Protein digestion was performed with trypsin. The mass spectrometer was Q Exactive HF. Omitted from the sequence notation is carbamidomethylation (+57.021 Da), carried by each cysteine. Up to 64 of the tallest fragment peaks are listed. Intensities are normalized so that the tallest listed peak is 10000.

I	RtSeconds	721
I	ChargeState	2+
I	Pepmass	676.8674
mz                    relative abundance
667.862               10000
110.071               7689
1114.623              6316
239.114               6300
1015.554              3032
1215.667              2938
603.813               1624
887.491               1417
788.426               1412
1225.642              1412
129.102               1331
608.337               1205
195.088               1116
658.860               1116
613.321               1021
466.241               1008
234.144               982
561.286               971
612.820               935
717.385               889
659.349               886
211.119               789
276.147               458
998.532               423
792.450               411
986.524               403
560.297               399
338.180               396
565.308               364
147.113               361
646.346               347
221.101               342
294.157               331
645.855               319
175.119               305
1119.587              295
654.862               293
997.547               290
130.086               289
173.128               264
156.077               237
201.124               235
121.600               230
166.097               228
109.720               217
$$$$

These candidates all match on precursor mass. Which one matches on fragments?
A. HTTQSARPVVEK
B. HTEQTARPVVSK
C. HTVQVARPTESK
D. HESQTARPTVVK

Selected: C, HTVQVARPTESK. Matched b and y fragment ions: 6 for A, 9 for B, 18 for C and 4 for D.

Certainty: almost certain, 99%
Annotated peaks: 110.07 [H immonium] | 129.10 [y1-H2O] | 130.09 [y1-NH3] | 147.11 [y1] | 173.13 [internal-TV-CO] | 201.12 [internal-TV] | 211.12 [a2] | 221.10 [b2-H2O] | 234.14 [y2] | 239.11 [b2] | 338.18 [b3] | 466.24 [b4] | 560.30 [b10 2+] | 561.29 [y5] | 565.31 [b5] | 603.81 [b11 2+] | 608.34 [y11 2+] | 667.86 [p-H2O 2+] | 717.39 [y6] | 788.43 [y7] | 792.45 [b7] | 887.49 [y8] | 997.55 [y9-H2O] | 998.53 [y9-NH3] | 1015.55 [y9] | 1114.62 [y10] | 1119.59 [b10] | 1215.67 [y11]